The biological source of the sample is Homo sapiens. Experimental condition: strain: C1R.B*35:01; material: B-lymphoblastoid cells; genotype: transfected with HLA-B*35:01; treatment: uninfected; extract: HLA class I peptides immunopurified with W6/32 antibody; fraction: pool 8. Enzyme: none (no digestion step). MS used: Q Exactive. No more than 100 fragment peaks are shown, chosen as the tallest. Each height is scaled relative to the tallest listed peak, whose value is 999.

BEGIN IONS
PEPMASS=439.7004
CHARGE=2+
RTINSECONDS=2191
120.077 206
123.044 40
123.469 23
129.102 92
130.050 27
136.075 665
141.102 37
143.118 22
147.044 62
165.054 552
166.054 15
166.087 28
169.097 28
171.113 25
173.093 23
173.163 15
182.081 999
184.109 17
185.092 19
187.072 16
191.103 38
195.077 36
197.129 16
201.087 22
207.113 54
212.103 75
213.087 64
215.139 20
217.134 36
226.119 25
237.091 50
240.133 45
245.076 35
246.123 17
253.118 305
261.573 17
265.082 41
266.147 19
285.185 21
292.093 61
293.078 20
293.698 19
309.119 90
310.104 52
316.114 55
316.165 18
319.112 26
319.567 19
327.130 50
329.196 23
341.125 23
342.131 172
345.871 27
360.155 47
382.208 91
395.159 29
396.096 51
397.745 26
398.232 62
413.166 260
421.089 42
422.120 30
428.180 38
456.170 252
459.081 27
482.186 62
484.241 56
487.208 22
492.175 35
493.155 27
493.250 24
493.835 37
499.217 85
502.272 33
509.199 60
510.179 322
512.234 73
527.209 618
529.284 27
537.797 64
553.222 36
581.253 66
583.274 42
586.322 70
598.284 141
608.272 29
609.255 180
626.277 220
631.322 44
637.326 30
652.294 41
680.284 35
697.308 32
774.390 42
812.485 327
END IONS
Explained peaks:
- 182.08: y1 +Y
- 253.12: y2 +A
- 212.10: b2 +NP
- 327.13: b3 +D
- 456.17: b4 +E
- 527.21: b5 +A
- 626.28: b6 +V
- 697.31: b7 +A
- 195.08: b2-17
- 309.12: b3-18
- 310.10: b3-17
- 509.20: b5-18
- 510.18: b5-17
- 608.27: b6-18
- 609.26: b6-17
- 680.28: b7-17
- 184.11: a2
- 428.18: a4
- 499.22: a5
- 598.28: a6
- 143.12: int. AV-28
- 171.11: int. AV
- 173.09: int. EA-28
- 185.09: int. PD-28
- 201.09: int. EA
- 213.09: int. PD
- 245.08: int. DE
- 316.11: int. DEA
- 342.13: int. PDE
- 413.17: int. PDEA
- 512.23: int. PDEAV
- 583.27: int. PDEAVA
- 136.08: immonium Y
Best match: NPDEAVAY (0.99)
Mass error: +5.1 ppm; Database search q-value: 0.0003; Precursor neutral mass: 877.386 Da; Order taken from the database: N1-P2